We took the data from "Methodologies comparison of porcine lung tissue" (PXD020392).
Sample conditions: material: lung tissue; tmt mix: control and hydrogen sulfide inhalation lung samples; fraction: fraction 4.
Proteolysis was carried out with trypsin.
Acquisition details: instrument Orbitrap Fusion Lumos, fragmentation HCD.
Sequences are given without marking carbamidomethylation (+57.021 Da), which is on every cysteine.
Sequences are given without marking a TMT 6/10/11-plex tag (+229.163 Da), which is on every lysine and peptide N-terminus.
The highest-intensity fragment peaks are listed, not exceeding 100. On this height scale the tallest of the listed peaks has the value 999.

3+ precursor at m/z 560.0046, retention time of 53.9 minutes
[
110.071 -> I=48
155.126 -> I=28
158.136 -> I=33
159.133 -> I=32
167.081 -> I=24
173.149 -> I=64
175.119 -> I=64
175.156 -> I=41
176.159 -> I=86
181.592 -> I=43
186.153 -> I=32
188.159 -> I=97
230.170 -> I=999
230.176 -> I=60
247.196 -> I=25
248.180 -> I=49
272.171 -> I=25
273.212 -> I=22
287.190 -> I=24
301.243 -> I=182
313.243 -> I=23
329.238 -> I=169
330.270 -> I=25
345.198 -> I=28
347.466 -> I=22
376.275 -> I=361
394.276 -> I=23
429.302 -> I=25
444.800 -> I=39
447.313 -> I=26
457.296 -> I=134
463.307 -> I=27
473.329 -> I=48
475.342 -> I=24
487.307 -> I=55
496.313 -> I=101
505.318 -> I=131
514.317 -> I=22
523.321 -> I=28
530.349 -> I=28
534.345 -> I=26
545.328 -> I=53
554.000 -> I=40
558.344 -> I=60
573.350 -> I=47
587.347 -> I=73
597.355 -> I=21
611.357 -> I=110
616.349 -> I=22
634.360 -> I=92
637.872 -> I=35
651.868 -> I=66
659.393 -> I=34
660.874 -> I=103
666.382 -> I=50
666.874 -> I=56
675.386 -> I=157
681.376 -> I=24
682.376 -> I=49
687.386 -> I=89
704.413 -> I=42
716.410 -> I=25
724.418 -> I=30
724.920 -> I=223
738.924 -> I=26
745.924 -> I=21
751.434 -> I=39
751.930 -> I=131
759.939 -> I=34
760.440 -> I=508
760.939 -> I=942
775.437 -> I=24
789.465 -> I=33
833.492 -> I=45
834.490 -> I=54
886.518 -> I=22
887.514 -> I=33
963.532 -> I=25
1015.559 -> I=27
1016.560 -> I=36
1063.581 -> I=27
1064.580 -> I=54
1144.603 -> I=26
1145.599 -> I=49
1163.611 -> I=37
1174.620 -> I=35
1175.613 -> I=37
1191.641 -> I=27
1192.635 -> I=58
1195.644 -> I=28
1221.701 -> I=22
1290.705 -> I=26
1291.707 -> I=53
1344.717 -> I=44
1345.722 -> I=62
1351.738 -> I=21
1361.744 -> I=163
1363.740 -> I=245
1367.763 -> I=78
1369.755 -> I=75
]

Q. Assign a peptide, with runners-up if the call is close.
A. {"VQTEKEEK": "high"}

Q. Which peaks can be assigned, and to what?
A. 376.28 y1, 505.32 y2, 634.36 y3, 496.31 y4^2, 1221.70 y6, 611.36 y6^2, 675.39 y7^2, 329.24 b1, 457.30 b2, 558.34 b3, 687.39 b4, 587.35 b6^2, 651.87 b7^2, 487.31 y2-18, 616.35 y3-18, 666.38 y7-18^2, 666.87 y7-17^2, 514.32 b5-17^2, 301.24 a1, 429.30 a2, 530.35 a3, 659.39 a4, 554.00 precursor-18^3, 716.41 QTEK internal, 230.17 whole tag